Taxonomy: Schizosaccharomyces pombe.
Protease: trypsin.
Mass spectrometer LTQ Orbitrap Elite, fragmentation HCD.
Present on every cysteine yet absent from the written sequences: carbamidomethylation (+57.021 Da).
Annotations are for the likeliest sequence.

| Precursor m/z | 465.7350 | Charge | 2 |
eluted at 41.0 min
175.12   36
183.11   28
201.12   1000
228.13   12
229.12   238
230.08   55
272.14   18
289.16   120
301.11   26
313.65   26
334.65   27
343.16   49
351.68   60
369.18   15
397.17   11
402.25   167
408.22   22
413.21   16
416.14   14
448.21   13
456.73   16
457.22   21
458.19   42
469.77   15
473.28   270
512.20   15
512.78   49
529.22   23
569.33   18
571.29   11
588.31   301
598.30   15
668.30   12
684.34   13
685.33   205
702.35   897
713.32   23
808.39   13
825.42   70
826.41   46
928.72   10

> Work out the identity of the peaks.
y1	175.12
y2	289.16
y3	402.25
y4	473.28
y5	588.31
y6	702.35
y6²⁺	351.68
y7²⁺	408.22
b2	229.12
b3	343.16
b4	458.19
b5	529.22
y2-NH3	272.14
y5-NH3	571.29
y6-H2O	684.34
y6-NH3	685.33
b5-NH3	512.20
a2	201.12
precursor-H2O²⁺	456.73
precursor-NH3²⁺	457.22
LN internal	228.13
ND internal	230.08
NDA internal	301.11

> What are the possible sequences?
DLNDAINR, very high

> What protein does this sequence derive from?
Pre-mRNA-splicing factor cwf12 (cwf12, O74370), residues 59 to 66.

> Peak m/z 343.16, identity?
m/z 343.16, ion b3, the first 3 residues (DLN), charge 1+.